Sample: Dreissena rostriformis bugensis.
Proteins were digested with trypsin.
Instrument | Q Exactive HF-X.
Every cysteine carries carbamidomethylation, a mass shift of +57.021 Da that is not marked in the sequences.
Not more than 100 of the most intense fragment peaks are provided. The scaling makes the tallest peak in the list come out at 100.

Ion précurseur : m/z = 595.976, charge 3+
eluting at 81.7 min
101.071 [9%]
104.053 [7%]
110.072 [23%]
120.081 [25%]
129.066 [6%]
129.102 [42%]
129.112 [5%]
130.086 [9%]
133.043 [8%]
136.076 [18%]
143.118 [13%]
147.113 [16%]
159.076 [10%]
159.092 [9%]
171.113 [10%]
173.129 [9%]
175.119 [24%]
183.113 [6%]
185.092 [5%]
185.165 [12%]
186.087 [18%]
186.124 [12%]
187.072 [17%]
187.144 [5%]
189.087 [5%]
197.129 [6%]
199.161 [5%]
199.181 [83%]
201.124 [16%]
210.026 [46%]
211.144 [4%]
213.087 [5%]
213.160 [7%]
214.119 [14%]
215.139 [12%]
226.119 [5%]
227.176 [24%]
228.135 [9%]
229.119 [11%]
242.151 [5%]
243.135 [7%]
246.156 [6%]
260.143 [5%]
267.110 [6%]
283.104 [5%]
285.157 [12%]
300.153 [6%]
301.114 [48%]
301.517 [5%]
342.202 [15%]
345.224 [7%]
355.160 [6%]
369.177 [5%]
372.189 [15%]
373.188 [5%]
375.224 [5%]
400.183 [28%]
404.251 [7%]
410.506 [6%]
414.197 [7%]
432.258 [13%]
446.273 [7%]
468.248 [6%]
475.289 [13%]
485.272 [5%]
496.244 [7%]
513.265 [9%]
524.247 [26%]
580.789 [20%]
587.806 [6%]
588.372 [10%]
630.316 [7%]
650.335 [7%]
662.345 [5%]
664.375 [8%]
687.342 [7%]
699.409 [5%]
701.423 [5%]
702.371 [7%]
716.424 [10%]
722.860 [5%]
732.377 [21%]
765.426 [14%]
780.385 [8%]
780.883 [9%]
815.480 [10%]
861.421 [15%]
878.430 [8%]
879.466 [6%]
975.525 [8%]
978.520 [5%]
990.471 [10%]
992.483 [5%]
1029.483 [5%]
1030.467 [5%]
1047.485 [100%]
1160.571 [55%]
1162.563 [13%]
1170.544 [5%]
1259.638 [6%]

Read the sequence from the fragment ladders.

Precursor m/z = 595.976, charge = 3+, neutral mass = 1784.906 Da.

y series, read from the C-terminus, beginning at water plus a proton (19.018):
y1 175.119: +156.101 = R
y2 246.156: +71.037 = A
y3 345.224: +99.068 = V
y4 432.258: +87.034 = S
y6 732.377: +300.119 = a mass that would fit H + Y, or N + W
y7 861.421: +129.044 = E
y8 990.471: +129.050 = E
y9 1047.485: +57.014 = G
y10 1160.571: +113.086 = L/I
y11 1259.638: +99.067 = V
How far from the last y ion to MH+? 526.28 = an unresolved gap

For the b series, read from the N-terminus and start from a proton (1.007):
b2 227.176: +226.169 = a gap consistent with L/I + L/I
b3 342.202: +115.026 = D

From b 342.202, y 1259.638 and the neutral mass: 185.08 = a mass that would fit A + N, or G + Q

Putting the steps together: (226.169 Da)D(185.08 Da)VLGEE(300.119 Da)SVAR. This is not a full sequence. Mass does not tell L from I, so L stands for either.

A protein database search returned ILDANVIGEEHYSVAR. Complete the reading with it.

Gap 226.169 -> IL (226.168)
Gap 185.08 -> AN (185.080)
Gap 300.119 -> HY (300.122)
Its calculated mass is 1784.906 Da, and the precursor gives 1784.906.

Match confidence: 99%
Matched peaks: 110.072 [H immonium]; 129.112 [R immonium]; 136.076 [Y immonium]; 175.119 [y1]; 199.181 [a2]; 227.176 [b2]; 246.156 [y2]; 285.157 [internal ANV]; 300.153 [internal LDA]; 301.114 [internal DAN]; 342.202 [b3]; 345.224 [y3]; 400.183 [internal DANV]; 414.197 [internal LDAN]; 432.258 [y4]; 524.247 [y9^2]; 580.789 [y10^2]; 630.316 [y11^2]; 687.342 [y12^2]; 722.860 [y13^2]; 732.377 [y6]; 780.385 [y14^2]; 780.883 [y14^2 13C]; 861.421 [y7]; 990.471 [y8]; 1029.483 [y9-18]; 1030.467 [y9-17]; 1047.485 [y9]; 1160.571 [y10]; 1259.638 [y11]